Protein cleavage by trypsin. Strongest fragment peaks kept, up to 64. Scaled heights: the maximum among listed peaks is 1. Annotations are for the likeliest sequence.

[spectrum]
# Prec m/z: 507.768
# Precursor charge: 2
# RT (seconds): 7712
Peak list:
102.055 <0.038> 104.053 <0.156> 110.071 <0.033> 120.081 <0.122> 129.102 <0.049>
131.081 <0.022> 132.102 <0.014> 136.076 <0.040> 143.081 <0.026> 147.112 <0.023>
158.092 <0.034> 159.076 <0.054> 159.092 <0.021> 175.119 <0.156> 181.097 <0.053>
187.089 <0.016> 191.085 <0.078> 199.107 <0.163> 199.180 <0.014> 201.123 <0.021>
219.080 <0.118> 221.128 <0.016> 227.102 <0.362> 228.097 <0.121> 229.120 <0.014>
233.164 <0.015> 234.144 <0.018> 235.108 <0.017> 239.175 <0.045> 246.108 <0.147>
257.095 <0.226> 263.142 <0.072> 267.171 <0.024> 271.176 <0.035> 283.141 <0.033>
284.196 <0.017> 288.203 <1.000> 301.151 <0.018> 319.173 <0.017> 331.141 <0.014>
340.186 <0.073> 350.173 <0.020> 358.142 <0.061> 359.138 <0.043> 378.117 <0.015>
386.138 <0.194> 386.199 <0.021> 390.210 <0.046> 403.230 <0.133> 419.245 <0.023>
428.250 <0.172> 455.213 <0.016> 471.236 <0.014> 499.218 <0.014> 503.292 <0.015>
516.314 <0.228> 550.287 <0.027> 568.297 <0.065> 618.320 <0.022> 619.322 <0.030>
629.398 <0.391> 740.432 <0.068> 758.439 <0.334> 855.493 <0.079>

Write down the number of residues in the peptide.
Residue count: 8.

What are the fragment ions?
immonium E 102.055 | immonium M 104.053 | y1-NH3 158.092 | y1 175.119 | int. PE-CO 199.107 | int. ID-CO 201.123 | int. PE 227.102 | int. ID 229.120 | b2 257.095 | y2-NH3 271.176 | y2 288.203 | int. PEL 340.186 | a3 358.142 | b3 386.138 | y3-NH3 386.199 | y3 403.230 | y7-H2O++ 419.245 | y7++ 428.250 | b4 499.218 | y4 516.314 | int. PELID 568.297 | y5 629.398 | y6-H2O 740.432 | y6 758.439 | y7 855.493

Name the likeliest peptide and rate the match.
[Formyl]-MPELIDIR
Assignment confidence: 0.90
Next best: none in contention